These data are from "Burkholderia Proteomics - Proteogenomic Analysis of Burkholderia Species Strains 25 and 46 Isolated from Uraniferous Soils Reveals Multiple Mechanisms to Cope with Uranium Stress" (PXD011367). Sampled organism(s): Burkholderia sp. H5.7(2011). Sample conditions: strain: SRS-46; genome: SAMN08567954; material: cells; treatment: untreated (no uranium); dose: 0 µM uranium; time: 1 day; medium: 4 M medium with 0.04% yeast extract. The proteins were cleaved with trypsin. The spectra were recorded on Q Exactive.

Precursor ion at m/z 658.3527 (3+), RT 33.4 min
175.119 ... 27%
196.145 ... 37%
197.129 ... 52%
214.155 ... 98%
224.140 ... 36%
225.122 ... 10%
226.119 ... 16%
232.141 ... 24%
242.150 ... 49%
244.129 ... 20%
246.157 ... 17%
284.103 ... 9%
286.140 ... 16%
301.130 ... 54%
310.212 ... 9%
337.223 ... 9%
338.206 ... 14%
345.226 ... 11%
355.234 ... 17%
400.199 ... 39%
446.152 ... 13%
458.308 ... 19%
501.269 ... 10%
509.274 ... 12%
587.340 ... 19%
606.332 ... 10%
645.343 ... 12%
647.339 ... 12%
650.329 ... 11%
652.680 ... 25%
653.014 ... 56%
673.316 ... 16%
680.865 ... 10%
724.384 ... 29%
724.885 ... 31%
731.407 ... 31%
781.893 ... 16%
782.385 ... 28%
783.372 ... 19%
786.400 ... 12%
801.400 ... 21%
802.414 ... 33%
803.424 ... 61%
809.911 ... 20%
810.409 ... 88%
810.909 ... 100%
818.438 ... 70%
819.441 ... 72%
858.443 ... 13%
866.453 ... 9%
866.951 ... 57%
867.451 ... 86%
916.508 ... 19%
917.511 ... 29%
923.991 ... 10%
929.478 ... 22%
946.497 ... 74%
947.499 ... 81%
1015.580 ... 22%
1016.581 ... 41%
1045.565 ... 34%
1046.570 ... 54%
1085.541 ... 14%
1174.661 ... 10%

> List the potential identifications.
QLIGDSADKVQSGSELVAR
Confidence in the match: 0.99
Not ruled out: none in contention

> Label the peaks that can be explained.
y1 175.12, y2 246.16, y3 345.23, y4 458.31, y7 731.41, y8 818.44, y9 946.50, y10 1045.57, y16²⁺ 809.91, y17²⁺ 866.45, b2 242.15, b3 355.23, b13²⁺ 650.33, y9-NH3 929.48, b2-H2O 224.14, b2-NH3 225.12, b3-H2O 337.22, b3-NH3 338.21, b5-H2O 509.27, a2 214.16, p-NH3³⁺ 652.68, int. IGD 286.14, p-NH3³⁺ isotope 653.01, y8 isotope 819.44, y9 isotope 947.50

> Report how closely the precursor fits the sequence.
Theoretical m/z = 658.3481, thus error = +7.0 ppm.

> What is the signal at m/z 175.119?
That peak, m/z 175.119, is y1: the last residue (R), charge 1+.